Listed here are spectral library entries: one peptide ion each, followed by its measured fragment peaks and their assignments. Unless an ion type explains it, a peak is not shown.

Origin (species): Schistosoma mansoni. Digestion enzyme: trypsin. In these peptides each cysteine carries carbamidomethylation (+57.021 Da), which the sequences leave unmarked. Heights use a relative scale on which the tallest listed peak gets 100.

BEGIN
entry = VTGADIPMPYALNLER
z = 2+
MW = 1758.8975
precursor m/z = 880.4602
m/z, интенсивность, отнесение
159.076, 1, int(TG)
173.128, 2, a2
175.119, 2, y1
183.113, 1, b2-18
201.123, 5, b2
240.134, 2, b3-18
244.093, 2, int(GAD)
329.181, 2, b4
332.160, 1, int(PYA)
345.140, 9, int(TGAD)
426.198, 2, b5-18
444.209, 6, b5
529.298, 3, a6
531.291, 1, y4
539.282, 1, b6-18
557.293, 1, b6
644.371, 1, y5
715.411, 2, y6
958.498, 1, y8-17
975.526, 18, y8
1106.564, 3, y9
1186.596, 2, y10-17
1203.618, 100, y10
1316.707, 4, y11
1431.732, 2, y12
END
P(correct): 99%

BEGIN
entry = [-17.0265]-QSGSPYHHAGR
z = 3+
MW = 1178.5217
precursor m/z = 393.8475
m/z, интенсивность, отнесение
84.045, 31, a1
110.071, 58, imm H
117.066, 39, int(SG-28)
136.076, 37, imm Y
145.061, 23, int(SG)
158.092, 5, y1-17
171.076, 20, a2
175.119, 23, y1
181.061, 21, b2-18
199.071, 20, b2
232.140, 7, y2
289.151, 10, y5^2+
301.129, 20, int(YH)
303.177, 45, y3
325.113, 6, b4-18
398.183, 6, int(PYH)
419.210, 10, y7^2+
440.236, 100, y4
577.294, 90, y5
740.359, 26, y6
END
P(correct): 99%

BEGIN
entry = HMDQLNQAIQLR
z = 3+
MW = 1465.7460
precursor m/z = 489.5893
m/z, интенсивность, отнесение
101.070, 18, imm Q
110.072, 100, imm H
112.087, 9, imm R-17
158.092, 17, y1-17
175.119, 74, y1
242.150, 7, int(QL)
269.106, 19, b2
271.176, 11, y2-17
288.203, 17, y2
366.123, 24, b3-18
384.134, 14, b3
399.236, 9, y3-17
416.262, 47, y3
484.198, 6, a4
512.193, 92, b4
529.346, 88, y4
597.280, 6, a5
600.382, 60, y5
625.276, 31, b5
711.413, 16, y6-17
728.443, 26, y6
739.318, 15, b6
825.457, 6, y7-17
842.484, 11, y7
END
P(correct): 99%

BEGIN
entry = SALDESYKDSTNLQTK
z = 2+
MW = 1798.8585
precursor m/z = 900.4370
m/z, интенсивность, отнесение
130.086, 23, y1-17
136.075, 7, imm Y
147.113, 29, y1
159.076, 54, b2
229.118, 31, int(LD)
230.150, 16, y2-18
245.077, 19, int(DE)
248.161, 79, y2
272.160, 20, b3
300.156, 8, int(ALD)
314.098, 12, int(DES-18)
332.109, 17, int(DES)
358.161, 12, int(LDE)
358.207, 29, y3-18
359.191, 35, y3-17
376.219, 31, y3
387.187, 41, b4
489.303, 20, y4
498.220, 9, b5-18
516.230, 14, b5
585.253, 7, b6-18
603.262, 6, b6
603.346, 14, y5
704.391, 14, y6
748.315, 8, b7-18
766.323, 7, b7
791.426, 61, y7
821.403, 6, y14^2+
888.443, 10, y8-18
889.429, 14, y8-17
906.454, 100, y8
1009.446, 26, b9
1017.529, 11, y9-17
1034.547, 95, y9
1197.620, 48, y10
1284.645, 89, y11
1311.570, 32, b12
1413.691, 23, y12
1424.643, 15, b13
1528.710, 77, y13
1552.707, 9, b14
END
P(correct): 99%

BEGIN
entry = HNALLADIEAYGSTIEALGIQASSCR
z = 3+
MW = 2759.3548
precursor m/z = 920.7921
m/z, интенсивность, отнесение
201.087, 2, int(EA)
215.139, 2, int(TI)
221.092, 2, int(YG)
229.118, 1, int(DI)
243.134, 6, int(IE)
252.109, 5, b2
292.129, 2, int(AYG)
299.171, 2, int(NAL)
314.171, 2, int(IEA)
323.146, 2, b3
335.150, 2, y2
344.182, 1, int(TIE)
422.181, 10, y3
429.199, 1, int(ADIE)
436.229, 7, b4
509.213, 15, y4
549.315, 10, b5
580.250, 20, y5
620.352, 5, b6
690.299, 1, y6-18
708.308, 30, y6
735.378, 25, b7
820.467, 2, a8
821.392, 24, y7
848.461, 17, b8
878.414, 100, y8
977.504, 24, b9
991.498, 33, y9
1048.542, 44, b10
1062.535, 23, y10
1173.561, 3, y11-18
1174.547, 2, y11-17
1191.579, 44, y11
1211.604, 15, b11
1268.617, 5, b12
1304.663, 6, y12
1355.651, 4, b13
1438.702, 3, b14-18
1439.683, 6, b14-17
END
P(correct): 99%